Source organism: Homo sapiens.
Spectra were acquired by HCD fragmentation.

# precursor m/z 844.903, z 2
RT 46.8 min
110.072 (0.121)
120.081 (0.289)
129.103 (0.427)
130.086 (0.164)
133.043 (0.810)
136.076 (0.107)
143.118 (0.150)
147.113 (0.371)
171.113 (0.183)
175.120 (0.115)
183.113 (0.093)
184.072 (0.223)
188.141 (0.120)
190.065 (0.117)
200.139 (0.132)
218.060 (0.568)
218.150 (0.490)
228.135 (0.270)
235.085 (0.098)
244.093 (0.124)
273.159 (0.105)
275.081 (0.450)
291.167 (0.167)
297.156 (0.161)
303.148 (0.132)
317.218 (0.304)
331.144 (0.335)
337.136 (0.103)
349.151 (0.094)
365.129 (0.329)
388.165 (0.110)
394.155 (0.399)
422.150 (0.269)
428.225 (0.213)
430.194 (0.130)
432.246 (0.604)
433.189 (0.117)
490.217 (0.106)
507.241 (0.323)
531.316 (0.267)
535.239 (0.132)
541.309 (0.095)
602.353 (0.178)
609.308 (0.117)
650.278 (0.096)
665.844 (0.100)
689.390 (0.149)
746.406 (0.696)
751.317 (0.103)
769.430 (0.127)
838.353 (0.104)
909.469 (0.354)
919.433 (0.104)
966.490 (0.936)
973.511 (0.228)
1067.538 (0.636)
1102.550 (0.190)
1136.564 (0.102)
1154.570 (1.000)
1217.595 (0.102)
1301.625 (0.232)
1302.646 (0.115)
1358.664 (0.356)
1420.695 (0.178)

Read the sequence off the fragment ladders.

A precursor at m/z 844.903 with charge 2+ means a neutral mass of 1687.791 Da.

Series: y; read from: C-terminus; start: water plus a proton (19.018):
y1 147.113: +128.095 = K
y2 218.150: +71.037 = A
y3 317.218: +99.068 = V
y4 432.246: +115.028 = maybe D
y5 531.316: +99.070 = V
y6 602.353: +71.037 = A
y7 689.390: +87.037 = S
y8 746.406: +57.016 = G
y9 909.469: +163.063 = Y
y10 966.490: +57.021 = G
y11 1067.538: +101.048 = T
y12 1154.570: +87.032 = S
y14 1358.664: +204.094 = a gap consistent with F + G
Remainder from the last y ion to MH+: 330.13 = residues left unassigned

Starting from a proton (1.007), the b series reads from the N-terminus:
b2 171.113: +170.106 = a gap consistent with A + V, or G + L/I
b3 331.144: +160.031 = C(+57.02)
b4 388.165: +57.021 = G
b5 535.239: +147.074 = F

So far the sequence reads (170.106 Da)C[Carbamidomethyl]GFSTGYGSAV(115.028 Da)VAK, with masses in place of the unread parts.

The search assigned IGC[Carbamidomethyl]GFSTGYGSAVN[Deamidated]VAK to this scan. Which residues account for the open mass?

IG weighs 170.106, for the gap of 170.106.
N[Deamidated] weighs 115.027, for the gap of 115.028.
Calculated mass 1687.788 Da; observed 1687.791 Da.

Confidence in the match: confident
Assigned peaks: 120.081 Imm-F, 129.103 y1-H2O, 130.086 y1-NH3, 133.043 Imm-C(cam), 136.076 Imm-Y, 143.118 a2, 147.113 y1, 171.113 b2, 190.065 internal GC[Carbamidomethyl]-CO, 200.139 y2-H2O, 218.060 internal GC[Carbamidomethyl], 218.150 y2, 275.081 internal GC[Carbamidomethyl]G, 303.148 a3, 317.218 y3, 331.144 b3, 365.129 internal C[Carbamidomethyl]GF, 388.165 b4, 422.150 internal GC[Carbamidomethyl]GF, 432.246 y4, 507.241 a5, 531.316 y5, 535.239 b5, 602.353 y6, 689.390 y7, 746.406 y8, 909.469 y9, 966.490 y10, 1067.538 y11, 1136.564 y12-H2O, 1154.570 y12, 1358.664 y14